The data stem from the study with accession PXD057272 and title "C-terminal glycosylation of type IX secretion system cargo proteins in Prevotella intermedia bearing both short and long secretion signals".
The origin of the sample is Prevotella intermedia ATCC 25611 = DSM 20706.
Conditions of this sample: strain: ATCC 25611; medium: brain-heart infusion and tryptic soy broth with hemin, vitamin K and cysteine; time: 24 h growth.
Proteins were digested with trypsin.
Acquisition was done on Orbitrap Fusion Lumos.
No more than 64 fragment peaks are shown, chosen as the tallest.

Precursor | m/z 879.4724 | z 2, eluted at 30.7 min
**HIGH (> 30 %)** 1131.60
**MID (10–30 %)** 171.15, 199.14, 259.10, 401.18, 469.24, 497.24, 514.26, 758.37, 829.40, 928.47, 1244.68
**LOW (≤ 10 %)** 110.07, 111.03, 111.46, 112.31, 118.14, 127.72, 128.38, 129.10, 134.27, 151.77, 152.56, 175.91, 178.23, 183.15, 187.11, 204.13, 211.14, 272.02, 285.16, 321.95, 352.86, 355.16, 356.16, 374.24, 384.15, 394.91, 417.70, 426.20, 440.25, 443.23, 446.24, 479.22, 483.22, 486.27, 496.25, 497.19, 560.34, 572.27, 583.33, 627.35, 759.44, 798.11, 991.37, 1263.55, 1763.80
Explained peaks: 204.13 (y2), 374.24 (y4), 560.34 (y5), 759.44 (y8), 1131.60 (y12), 1244.68 (y13), 401.18 (b5), 514.26 (b6), 627.35 (b7), 129.10 (y1-H2O), 187.11 (y2-NH3), 384.15 (b5-NH3), 496.25 (b6-H2O), 497.24 (b6-NH3), 486.27 (a6), 183.15 (IP-CO internal), 211.14 (IP internal), 259.10 (SGN internal), 285.16 (GNI internal)
Candidate peptides:
  AASGNIIPSSTGAAK(+58.01)AVGK (40%)
Precursor neutral mass: 1756.930 Da